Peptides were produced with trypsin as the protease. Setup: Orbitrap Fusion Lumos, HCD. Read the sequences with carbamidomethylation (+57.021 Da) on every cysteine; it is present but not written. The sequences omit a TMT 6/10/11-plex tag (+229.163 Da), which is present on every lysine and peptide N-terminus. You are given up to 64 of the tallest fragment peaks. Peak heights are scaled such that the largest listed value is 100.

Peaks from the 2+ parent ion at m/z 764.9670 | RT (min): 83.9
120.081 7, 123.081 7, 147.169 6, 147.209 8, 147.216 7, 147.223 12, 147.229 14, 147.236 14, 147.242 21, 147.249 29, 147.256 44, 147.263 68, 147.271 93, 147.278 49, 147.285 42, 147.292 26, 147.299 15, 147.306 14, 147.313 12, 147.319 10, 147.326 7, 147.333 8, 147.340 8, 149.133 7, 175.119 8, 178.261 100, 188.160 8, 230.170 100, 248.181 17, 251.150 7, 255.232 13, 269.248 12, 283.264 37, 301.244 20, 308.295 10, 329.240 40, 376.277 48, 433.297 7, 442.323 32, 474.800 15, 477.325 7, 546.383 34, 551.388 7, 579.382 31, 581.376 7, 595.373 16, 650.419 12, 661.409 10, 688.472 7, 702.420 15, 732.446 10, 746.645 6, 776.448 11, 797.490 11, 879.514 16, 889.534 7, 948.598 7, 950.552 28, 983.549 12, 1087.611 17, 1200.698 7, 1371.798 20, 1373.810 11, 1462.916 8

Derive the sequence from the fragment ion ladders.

The precursor m/z of 764.9670 at charge 2+ translates to a neutral mass of 1527.919 Da.

For the y series, read from the C-terminus and start from water plus a proton (19.018):
y1 376.277: +357.259 = K(+229.16)
y3 546.383: +170.106 = a gap, perhaps A + V, or G + L/I
y4 661.409: +115.026 = D
y5 732.446: +71.037 = A
y6 879.514: +147.068 = F
y7 950.552: +71.038 = A
y8 1087.611: +137.059 = H
y9 1200.698: +113.087 = L/I
From the end of the y ladder to the whole peptide (MH+): 328.23 = V with the terminal +229.16

Reading from the N-terminal end, the b series starts at a proton (1.007):
b1 329.240: +328.233 = V with the terminal +229.16
b2 442.323: +113.083 = L/I
b3 579.382: +137.059 = H
b4 650.419: +71.037 = A
b5 797.490: +147.071 = F
b7 983.549: +186.059 = a gap, perhaps A + D, or E + G
MH+ - H2O - last b ion: 527.37 = residues not identified by this step

So far the sequence reads VLHAFAD[170.106]K, with masses in place of the unread parts. I and L are not distinguished.

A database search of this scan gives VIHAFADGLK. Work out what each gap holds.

Gap 170.106 -> GL (170.106)
The whole peptide comes to 1527.918 Da, against 1527.919 measured.

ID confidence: very high, 99%
Fragment ions: Imm-F 120.081 | cleaved tag 230.170 | a1 301.244 | b1 329.240 | y1 376.277 | b2 442.323 | y3 546.383 | a3 551.388 | b3 579.382 | b4 650.419 | y4 661.409 | y5 732.446 | b5 797.490 | y6 879.514 | y7 950.552 | b7 983.549 | y8 1087.611 | y9 1200.698